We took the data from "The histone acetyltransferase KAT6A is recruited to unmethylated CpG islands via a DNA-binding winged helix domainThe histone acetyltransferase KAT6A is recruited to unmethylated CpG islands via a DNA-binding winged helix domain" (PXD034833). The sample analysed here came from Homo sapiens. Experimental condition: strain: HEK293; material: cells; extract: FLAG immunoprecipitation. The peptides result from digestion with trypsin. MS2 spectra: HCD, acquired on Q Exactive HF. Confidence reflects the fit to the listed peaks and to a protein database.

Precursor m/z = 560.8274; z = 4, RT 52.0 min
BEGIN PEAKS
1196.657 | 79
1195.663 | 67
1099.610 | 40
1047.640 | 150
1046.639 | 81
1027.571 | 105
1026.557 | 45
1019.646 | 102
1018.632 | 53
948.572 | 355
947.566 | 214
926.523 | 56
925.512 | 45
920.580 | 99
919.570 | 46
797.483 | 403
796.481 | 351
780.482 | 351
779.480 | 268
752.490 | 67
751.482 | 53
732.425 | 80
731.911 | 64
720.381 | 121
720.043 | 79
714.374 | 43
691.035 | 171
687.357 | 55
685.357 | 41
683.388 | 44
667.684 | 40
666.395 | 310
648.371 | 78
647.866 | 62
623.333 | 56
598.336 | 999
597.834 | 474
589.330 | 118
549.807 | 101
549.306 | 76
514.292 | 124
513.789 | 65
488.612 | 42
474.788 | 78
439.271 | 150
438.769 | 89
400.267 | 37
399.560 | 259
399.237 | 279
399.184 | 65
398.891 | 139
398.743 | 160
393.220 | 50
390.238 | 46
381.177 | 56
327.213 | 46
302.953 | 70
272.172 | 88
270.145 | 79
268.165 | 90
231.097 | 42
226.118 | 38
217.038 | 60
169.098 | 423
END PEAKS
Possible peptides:
#1 GLRPLELPAVPATEPGNKKPR	99%
PTMs: none | Calculated mass: 2239.2801 Da | Error: +0.2 ppm | Matched intensity: 34% | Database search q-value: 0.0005 | Species: Homo sapiens | Precursor neutral mass: 2239.280 Da | Residues the ladder does not order: G1-R3, P4-E6, P15-K18, P20-R21
What each peak is:
BEGIN PEAKS
1196.657 | 79 unknown
1195.663 | 67 unknown
1099.610 | 40 unknown
1047.640 | 150 unknown
1046.639 | 81 b10
1027.571 | 105 unknown
1026.557 | 45 y9
1019.646 | 102 unknown
1018.632 | 53 unknown
948.572 | 355 unknown
947.566 | 214 b9
926.523 | 56 unknown
925.512 | 45 y8
920.580 | 99 unknown
919.570 | 46 a9
797.483 | 403 unknown
796.481 | 351 y7
780.482 | 351 unknown
779.480 | 268 b7
752.490 | 67 unknown
751.482 | 53 a7
732.425 | 80 unknown
731.911 | 64 unknown
720.381 | 121 unknown
720.043 | 79 unknown
714.374 | 43 unknown
691.035 | 171 unknown
687.357 | 55 unknown
685.357 | 41 unknown
683.388 | 44 unknown
667.684 | 40 unknown
666.395 | 310 b6
648.371 | 78 unknown
647.866 | 62 unknown
623.333 | 56 unknown
598.336 | 999 unknown
597.834 | 474 y11 2+
589.330 | 118 unknown
549.807 | 101 y10 2+ isotope
549.306 | 76 y10 2+
514.292 | 124 unknown
513.789 | 65 y9 2+
488.612 | 42 unknown
474.788 | 78 unknown
439.271 | 150 unknown
438.769 | 89 b8 2+
400.267 | 37 y3
399.560 | 259 unknown
399.237 | 279 unknown
399.184 | 65 internal PATE
398.891 | 139 y11 3+
398.743 | 160 y7 2+
393.220 | 50 unknown
390.238 | 46 b7 2+
381.177 | 56 unknown
327.213 | 46 b3
302.953 | 70 unknown
272.172 | 88 y2
270.145 | 79 internal PAT
268.165 | 90 internal PAV
231.097 | 42 unknown
226.118 | 38 unknown
217.038 | 60 unknown
169.098 | 423 unknown
END PEAKS